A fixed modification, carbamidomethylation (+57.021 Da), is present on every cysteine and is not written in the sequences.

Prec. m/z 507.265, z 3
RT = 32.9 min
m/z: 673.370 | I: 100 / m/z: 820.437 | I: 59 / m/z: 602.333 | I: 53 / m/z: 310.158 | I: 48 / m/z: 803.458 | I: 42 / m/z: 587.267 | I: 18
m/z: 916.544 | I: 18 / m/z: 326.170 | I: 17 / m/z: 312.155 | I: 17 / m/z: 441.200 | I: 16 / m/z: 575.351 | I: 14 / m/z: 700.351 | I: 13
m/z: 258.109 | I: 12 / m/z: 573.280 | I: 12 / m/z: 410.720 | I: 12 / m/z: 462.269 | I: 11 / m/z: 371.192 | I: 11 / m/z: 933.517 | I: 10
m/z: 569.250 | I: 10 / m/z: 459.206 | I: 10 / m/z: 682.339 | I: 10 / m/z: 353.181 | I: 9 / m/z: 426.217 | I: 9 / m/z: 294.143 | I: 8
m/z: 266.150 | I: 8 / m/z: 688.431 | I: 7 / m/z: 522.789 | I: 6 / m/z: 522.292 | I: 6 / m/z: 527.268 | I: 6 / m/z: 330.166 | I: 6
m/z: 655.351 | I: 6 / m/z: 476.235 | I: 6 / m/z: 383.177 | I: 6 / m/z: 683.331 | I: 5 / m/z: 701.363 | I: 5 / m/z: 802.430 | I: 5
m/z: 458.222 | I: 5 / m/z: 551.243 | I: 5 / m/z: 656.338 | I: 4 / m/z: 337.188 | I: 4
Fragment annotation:
- 258.109: int(EQ)
- 312.155: b3-H2O
- 330.166: b3
- 337.188: y4++
- 353.181: int(LEQ-H2O)
- 371.192: int(LEQ)
- 410.720: y5++
- 426.217: int(AK(bio))
- 441.200: b4-H2O
- 458.222: int(SLEQ)
- 459.206: b4
- 522.292: y7-H2O++
- 522.789: y7-H2O++ isotope
- 569.250: b5-H2O
- 573.280: int(FAK(bio))
- 587.267: b5
- 602.333: y3
- 655.351: y4-H2O
- 656.338: y4-NH3
- 673.370: y4
- 682.339: b6-H2O
- 683.331: b6-NH3
- 700.351: b6
- 802.430: y5-H2O
- 820.437: y5
- 933.517: y6
Top candidate: ESLEQLFAK(bio)TK, probable, 90%
Mods: biotinylation on K9
Calculated mass: 1518.7752 Da
Backbone bonds with an ion: 6 of 10
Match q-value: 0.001
Protein's organism: Myxococcus xanthus
Observed mass: 1518.773 Da
Residues whose order the peaks leave open: E1-L3, K9-K11

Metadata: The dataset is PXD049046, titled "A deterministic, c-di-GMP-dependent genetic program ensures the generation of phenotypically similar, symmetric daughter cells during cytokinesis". The specimen is from Myxococcus xanthus. Sample details: material: cells; treatment: biotin 100 µM and cephalexin 35 µg/ml; time: 4 h; medium: 1% CTT liquid medium; extract: streptavidin enrichment of biotinylated proteins, on-bead tryptic digest. Proteolysis: trypsin. Run on Orbitrap Exploris 480, fragmented with HCD.